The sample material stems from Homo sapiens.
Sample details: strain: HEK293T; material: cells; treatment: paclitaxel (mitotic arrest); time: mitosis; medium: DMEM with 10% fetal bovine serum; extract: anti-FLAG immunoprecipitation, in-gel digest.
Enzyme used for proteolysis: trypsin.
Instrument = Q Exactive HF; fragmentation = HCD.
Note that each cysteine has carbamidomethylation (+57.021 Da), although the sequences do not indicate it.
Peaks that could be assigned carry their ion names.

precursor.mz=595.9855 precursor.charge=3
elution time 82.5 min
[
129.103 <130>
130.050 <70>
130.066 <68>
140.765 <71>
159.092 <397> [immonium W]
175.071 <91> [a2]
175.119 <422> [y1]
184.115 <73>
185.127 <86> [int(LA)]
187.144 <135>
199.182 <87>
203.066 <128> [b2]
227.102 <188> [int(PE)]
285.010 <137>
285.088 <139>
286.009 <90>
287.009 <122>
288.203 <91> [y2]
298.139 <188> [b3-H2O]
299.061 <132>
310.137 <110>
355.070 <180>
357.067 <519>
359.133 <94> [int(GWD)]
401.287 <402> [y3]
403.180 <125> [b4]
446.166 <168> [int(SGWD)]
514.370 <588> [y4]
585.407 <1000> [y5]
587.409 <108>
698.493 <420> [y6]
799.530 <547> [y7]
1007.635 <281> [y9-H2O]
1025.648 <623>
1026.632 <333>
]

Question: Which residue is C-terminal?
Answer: Arginine (R).

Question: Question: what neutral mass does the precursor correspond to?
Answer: M = (m/z − 1.00728) × 3 = 1784.935 Da.

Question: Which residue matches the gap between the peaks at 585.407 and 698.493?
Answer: The distance between the peaks is 113.086, which fits the residue mass of leucine or isoleucine (L/I), 113.084.

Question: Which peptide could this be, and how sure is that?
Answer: DSLSGWDPETLALLLR 99%